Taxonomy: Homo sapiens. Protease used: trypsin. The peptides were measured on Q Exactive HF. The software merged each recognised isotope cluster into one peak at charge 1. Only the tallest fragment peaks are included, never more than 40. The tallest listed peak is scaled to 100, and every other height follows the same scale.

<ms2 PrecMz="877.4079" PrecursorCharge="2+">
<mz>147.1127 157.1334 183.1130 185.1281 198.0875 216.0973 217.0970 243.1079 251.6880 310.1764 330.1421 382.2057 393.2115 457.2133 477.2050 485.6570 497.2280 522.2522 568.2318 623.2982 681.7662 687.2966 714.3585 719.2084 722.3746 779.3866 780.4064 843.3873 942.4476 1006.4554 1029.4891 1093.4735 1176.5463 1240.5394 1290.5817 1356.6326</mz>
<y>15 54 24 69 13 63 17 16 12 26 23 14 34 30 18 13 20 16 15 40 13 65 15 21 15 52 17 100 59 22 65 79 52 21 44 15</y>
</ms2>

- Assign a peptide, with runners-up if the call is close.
  LASQNFSYGVTEM(+15.99)YK
Estimated confidence: firm, 99%

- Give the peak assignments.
  m/z 147.1127: y1 +K
m/z 310.1764: y2 +Y
m/z 457.2133: y3 +M(+15.99)
m/z 687.2966: y5 +TE
m/z 843.3873: y7 +GV
m/z 1006.4554: y8 +Y
m/z 1093.4735: y9 +S
m/z 1240.5394: y10 +F
m/z 185.1281: b2 +LA
m/z 393.2115: y3-CH4SO
m/z 522.2522: y4-CH4SO
m/z 623.2982: y5-CH4SO
m/z 722.3746: y6-CH4SO
m/z 779.3866: y7-CH4SO
m/z 1029.4891: y9-CH4SO
m/z 382.2057: b4-H2O
m/z 497.2280: b5-NH3
m/z 157.1334: a2
m/z 198.0875: int(SQ-H2O)
m/z 216.0973: int(SQ)
m/z 243.1079: int(QN)
m/z 330.1421: int(SQN)
m/z 477.2050: int(SQNF)

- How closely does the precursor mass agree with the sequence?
  The calculated m/z is 877.4087, so the error is -0.9 ppm.

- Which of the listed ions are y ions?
  y1, y2, y3, y5, y7, y8, y9 and y10.